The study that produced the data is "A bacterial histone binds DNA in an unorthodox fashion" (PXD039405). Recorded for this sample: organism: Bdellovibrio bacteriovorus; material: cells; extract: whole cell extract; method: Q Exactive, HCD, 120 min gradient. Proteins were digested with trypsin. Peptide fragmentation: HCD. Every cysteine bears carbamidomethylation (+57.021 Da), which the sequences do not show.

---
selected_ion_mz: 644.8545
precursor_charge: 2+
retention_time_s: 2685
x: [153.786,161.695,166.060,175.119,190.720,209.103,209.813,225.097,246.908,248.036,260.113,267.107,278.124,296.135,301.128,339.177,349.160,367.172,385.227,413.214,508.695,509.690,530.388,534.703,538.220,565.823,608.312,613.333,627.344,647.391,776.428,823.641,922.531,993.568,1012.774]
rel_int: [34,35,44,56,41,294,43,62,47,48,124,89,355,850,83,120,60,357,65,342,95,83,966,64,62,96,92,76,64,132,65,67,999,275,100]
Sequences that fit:
1. ASHAPVLSIHEK, probability 0.90
Modified residues: none; Elemental formula: C57H93N17O17; Theoretical neutral mass: 1287.6935 Da; Explained intensity: 64%; Cleavages seen: 5 of 11; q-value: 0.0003; Protein: DNA 3'-5' helicase (B9G79_03685, A0A1Z3N5H0); Position in protein: 711-722; Precursor neutral mass: 1287.694 Da
Fragment assignments: 922.531: y8, 296.135: b3, 367.172: b4, 278.124: b3-H2O, 413.214: y3, 209.103: int. HA, 993.568: y9, 647.391: int. PVLSIH, 339.177: a4, 565.823: y10 2+, 267.107: int. HE, 613.333: y5, 225.097: int. SH, 349.160: b4-H2O